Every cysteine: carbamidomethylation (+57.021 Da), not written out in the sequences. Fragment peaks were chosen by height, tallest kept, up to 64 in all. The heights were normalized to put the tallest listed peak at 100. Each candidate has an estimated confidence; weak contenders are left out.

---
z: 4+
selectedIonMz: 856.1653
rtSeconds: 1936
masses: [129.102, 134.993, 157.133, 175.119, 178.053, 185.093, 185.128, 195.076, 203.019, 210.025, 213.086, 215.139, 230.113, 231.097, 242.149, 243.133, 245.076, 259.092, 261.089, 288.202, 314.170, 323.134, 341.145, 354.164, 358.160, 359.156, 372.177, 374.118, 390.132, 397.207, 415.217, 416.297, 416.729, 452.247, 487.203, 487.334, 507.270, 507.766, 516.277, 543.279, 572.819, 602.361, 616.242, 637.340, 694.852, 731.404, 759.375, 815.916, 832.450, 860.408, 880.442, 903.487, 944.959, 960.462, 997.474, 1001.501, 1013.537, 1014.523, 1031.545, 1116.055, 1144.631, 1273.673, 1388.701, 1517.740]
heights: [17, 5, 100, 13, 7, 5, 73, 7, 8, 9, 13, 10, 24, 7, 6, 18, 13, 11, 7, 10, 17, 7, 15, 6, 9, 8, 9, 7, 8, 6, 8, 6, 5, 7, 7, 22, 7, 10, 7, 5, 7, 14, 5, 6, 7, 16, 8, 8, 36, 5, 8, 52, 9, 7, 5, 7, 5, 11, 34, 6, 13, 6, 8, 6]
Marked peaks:
175.119 y1 +R
288.202 y2 +L
416.297 y3 +K
487.334 y4 +A
602.361 y5 +D
731.404 y6 +E
832.450 y7 +T
416.729 y7++
903.487 y8 +A
452.247 y8++
1031.545 y9 +Q
516.277 y9++
1144.631 y10 +L
572.819 y10++
1273.673 y11 +E
637.340 y11++
1388.701 y12 +D
694.852 y12++
1517.740 y13 +E
759.375 y13++
815.916 y14++ +L
880.442 y15++ +E
944.959 y16++ +E
1001.501 y17++ +L
1116.055 y19++ +TQ
960.462 y24+++
185.128 b2 +AL
314.170 b3 +E
415.217 b4 +T
543.279 b5 +Q
1013.537 y9-H2O
1014.523 y9-NH3
507.270 y9-H2O++
507.766 y9-NH3++
397.207 b4-H2O
157.133 a2
213.086 internal ET-H2O
215.139 internal LE-CO
230.113 internal TQ
231.097 internal ET
242.149 internal QL
243.133 internal LE
245.076 internal ED
259.092 internal EE
261.089 internal ME
341.145 internal ETQ-H2O
354.164 internal LEE-H2O
358.160 internal LED
359.156 internal ETQ
372.177 internal LEE
374.118 internal EDE
390.132 internal MEE
487.203 internal ELED
Proposed sequence: ALETQMEEMKTQLEELEDELQATEDAKLR (99%)
PTMs: none; Calculated monoisotopic mass: 3420.6276 Da; Intensity explained: 90%; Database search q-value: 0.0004

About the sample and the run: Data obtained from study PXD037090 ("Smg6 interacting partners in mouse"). The sample under study is from Mus musculus. Experimental condition: material: testis lysate; treatment: immunoprecipitation with anti-SMG7. Proteins were proteolysed with trypsin. Tandem mass spectra were obtained on LTQ Orbitrap Elite by means of HCD fragmentation.